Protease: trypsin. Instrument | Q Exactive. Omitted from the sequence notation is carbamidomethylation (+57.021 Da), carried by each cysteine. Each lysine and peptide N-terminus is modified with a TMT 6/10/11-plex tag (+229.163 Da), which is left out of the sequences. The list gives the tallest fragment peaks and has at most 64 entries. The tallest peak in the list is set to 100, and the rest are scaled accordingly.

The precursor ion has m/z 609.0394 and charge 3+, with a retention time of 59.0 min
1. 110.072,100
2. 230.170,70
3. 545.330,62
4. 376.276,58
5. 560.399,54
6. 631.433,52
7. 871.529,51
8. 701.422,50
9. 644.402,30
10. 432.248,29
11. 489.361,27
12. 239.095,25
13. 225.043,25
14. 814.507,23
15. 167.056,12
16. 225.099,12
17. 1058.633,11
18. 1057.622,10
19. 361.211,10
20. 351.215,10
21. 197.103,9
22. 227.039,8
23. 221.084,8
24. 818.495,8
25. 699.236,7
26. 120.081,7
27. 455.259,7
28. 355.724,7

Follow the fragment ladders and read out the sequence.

The neutral mass of the precursor (m/z 609.0394, 3+) is 1824.096 Da.

From a start of water plus a proton (19.018), the y ions read from the C-terminal end:
y1 376.276: +357.258 = K(+229.16)
y2 489.361: +113.085 = L/I
y3 560.399: +71.038 = A
y4 631.433: +71.034 = A
Step from the last y ion to MH+: 1193.67 = an open gap

b series, N-terminal residue first, counted from a proton (1.007):
b1 361.211: +360.204 = M with the terminal +229.16
b2 432.248: +71.037 = A
b3 545.330: +113.082 = L/I
b4 644.402: +99.072 = V
b5 701.422: +57.020 = G
b6 814.507: +113.085 = L/I
b7 871.529: +57.022 = G
b 1057.622: +186.093 = possibly W, or S + V (order not shown)

Across the two ladders, b 1057.622 to the complement of y 631.433: 137.06 = H

What the steps support is MALVGLG[186.093 Da]HAALK; they leave the rest open. L stands for leucine or isoleucine, which have the same mass.

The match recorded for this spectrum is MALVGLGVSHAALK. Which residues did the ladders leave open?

The gap of 186.093 is VS, calculated 186.100.
Total: 1824.106 Da calculated, 1824.096 Da from the precursor.

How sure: 0.99
Fragment ions: {"imm. H": 110.072, "int(SH-CO)": 197.103, "int(SH)": 225.099, "intact tag": 230.170, "b_1": 361.211, "y_1": 376.276, "b_2": 432.248, "y_2": 489.361, "b_3": 545.330, "y_3": 560.399, "y_4": 631.433, "b_4": 644.402, "b_5": 701.422, "b_6": 814.507, "b_7": 871.529, "b_9": 1057.622, "b_9 isotope": 1058.633}